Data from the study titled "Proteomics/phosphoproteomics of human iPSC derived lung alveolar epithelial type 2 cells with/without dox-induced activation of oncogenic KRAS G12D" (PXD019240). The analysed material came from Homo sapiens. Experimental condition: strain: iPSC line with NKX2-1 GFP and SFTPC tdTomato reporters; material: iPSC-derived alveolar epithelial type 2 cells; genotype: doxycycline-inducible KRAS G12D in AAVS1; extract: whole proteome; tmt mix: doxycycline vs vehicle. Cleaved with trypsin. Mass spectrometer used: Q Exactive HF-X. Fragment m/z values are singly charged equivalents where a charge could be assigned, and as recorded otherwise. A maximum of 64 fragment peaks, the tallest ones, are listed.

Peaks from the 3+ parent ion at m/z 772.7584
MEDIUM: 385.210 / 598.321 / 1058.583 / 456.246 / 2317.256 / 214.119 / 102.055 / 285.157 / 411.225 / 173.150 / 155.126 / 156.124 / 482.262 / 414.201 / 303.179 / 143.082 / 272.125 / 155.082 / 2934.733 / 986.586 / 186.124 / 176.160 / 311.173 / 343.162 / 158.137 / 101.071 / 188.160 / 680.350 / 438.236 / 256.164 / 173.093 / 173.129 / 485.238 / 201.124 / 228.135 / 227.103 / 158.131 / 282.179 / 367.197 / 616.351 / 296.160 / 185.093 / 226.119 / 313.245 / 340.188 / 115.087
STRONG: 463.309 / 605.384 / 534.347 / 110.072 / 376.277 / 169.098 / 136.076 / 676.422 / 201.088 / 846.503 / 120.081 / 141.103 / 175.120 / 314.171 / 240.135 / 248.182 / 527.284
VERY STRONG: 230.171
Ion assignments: 102.055 -> imm(E); 173.093 -> a2; 201.088 -> b2; 214.119 -> AAA internal; 228.135 -> AVG internal; 230.171 -> intact tag; 240.135 -> PAA internal; 285.157 -> AAAA internal; 296.160 -> b3-H2O; 311.173 -> NVP internal; 314.171 -> b3; 367.197 -> b4-H2O; 376.277 -> y1; 385.210 -> b4; 438.236 -> b5-H2O; 456.246 -> b5; 463.309 -> y2; 527.284 -> b6; 534.347 -> y3; 598.321 -> b7; 605.384 -> y4; 676.422 -> y5; 986.586 -> y8
Leading candidate: AELAAAAVGSSTTSINVPAAASK[TMT6plex] [very high]
Molecular formula: C96[13C]4H171N26[15N]O35
Calculated mass: 2315.2535 Da
Precursor error: -0.1 ppm
Matched intensity: 53%
Source protein: Gamma-tubulin complex component 2 (TUBGCP2, Q9BSJ2)
Species: Homo sapiens